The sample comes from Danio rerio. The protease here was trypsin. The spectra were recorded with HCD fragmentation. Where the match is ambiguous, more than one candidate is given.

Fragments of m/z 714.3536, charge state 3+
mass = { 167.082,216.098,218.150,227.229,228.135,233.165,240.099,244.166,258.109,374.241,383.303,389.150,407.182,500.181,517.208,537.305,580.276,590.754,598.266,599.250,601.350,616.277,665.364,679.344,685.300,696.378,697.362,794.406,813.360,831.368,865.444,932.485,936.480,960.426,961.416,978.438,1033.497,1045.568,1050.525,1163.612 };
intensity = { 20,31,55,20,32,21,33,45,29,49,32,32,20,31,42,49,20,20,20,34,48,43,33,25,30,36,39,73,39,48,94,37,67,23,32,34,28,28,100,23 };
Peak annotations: 218.150 y2 +AK; 374.241 y4 +GV; 537.305 y5 +Y; 665.364 y6 +Q; 794.406 y7 +E; 865.444 y8 +A; 936.480 y9 +A; 1050.525 y10 +N; 1163.612 y11 +L; 389.150 b3 +QME; 517.208 b4 +Q; 616.277 b5 +V; 831.368 b7 +SQ; 978.438 b8 +F; 1033.497 y10-NH3; 500.181 b4-NH3; 598.266 b5-H2O; 599.250 b5-NH3; 685.300 b6-H2O; 813.360 b7-H2O; 960.426 b8-H2O; 961.416 b8-NH3; 216.098 int SQ; 228.135 int QV; 240.099 int EQ-H2O; 258.109 int EQ
Shortlist:
#1 QMEQVSQFLNAAEQYGVAK | 98%
Elemental formula: C93H145N25O31S
Calculated mass: 2140.0259 Da
Mass error: +6.1 ppm
Explained intensity: 73%
Bond coverage: 13 of 18
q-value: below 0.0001
Source protein: Transgelin (tagln, A0A8M9QHD6)
Residues: 94-112
Organism: Danio rerio
Order not fixed by the main ion series: Q1-E3, S6-Q7, G16-V17, A18-K19